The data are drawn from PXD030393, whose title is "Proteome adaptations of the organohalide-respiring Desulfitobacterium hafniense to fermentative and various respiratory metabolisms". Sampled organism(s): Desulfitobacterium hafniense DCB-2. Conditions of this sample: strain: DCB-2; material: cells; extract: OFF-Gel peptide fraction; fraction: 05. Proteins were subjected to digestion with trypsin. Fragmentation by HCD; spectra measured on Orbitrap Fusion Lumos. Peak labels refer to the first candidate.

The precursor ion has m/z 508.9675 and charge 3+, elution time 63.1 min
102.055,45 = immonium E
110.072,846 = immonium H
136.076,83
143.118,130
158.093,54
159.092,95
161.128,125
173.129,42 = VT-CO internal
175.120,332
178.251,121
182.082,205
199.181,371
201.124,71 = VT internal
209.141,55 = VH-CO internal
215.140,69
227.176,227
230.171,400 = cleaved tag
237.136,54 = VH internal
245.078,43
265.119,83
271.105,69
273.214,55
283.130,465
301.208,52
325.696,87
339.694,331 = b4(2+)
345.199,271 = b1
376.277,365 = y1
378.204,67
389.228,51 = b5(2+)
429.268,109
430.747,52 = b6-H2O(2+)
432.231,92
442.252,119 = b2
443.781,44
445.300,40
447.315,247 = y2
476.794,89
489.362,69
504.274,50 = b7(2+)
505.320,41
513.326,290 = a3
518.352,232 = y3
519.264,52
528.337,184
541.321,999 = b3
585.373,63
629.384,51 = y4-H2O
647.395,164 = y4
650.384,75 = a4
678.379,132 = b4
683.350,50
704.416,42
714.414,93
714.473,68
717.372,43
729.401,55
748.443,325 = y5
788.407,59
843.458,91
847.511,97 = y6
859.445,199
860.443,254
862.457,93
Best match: [TMT6plex]-N[Deamidated]PVHVTEAAK[TMT6plex]
Probability correct: 0.99
Also possible: none
Mods: a TMT 6/10/11-plex tag on the N-terminus, deamidation on N1 and a TMT 6/10/11-plex tag on K10 | Calculated mass: 1523.8713 Da | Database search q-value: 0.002 | Organism: Desulfitobacterium hafniense | Order not shown by the fragments: none